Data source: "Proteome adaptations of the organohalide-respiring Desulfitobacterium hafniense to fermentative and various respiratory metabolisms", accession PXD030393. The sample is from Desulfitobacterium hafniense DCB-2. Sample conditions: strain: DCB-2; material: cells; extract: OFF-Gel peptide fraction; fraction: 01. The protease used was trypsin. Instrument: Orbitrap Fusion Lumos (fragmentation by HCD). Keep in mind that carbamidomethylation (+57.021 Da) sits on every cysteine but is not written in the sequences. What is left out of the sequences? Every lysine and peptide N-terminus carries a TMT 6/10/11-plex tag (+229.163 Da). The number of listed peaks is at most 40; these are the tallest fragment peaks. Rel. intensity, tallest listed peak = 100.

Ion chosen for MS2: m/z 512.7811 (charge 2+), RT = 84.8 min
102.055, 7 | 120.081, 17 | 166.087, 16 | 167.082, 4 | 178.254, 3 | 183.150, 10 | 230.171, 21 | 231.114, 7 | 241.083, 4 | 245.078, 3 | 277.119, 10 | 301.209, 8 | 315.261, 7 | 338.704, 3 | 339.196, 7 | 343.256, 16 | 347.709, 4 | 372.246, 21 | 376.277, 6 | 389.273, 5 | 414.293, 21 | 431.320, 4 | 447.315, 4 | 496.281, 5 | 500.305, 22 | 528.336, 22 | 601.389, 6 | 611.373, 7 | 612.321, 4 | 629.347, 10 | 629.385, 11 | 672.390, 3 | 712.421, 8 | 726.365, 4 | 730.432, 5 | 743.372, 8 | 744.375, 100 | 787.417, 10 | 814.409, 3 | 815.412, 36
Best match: IANTTEF
Certainty: secure, 99%
Could also be: none close
Modifications: only the fixed ones
Molecular formula: C43[13C]4H74N9[15N]O15
Theoretical neutral mass: 1023.5440 Da
Mass error: +3.6 ppm
Share of listed intensity explained: 37%
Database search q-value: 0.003
From protein: Flagellin (Dhaf_4189, B8FTV4)
Observed mass: 1023.548 Da
Peptide ends: one end was not made by the enzyme
Residues the ladder does not order: none
Assigned peaks:
b3: 528.34
intact tag: 230.17
b2: 414.29
immonium F: 120.08
y1: 166.09
b1: 343.26
b4: 629.39
y2-H2O: 277.12
b5-H2O: 712.42
immonium E: 102.06
b4-H2O: 611.37
a1: 315.26
a4: 601.39
b5: 730.43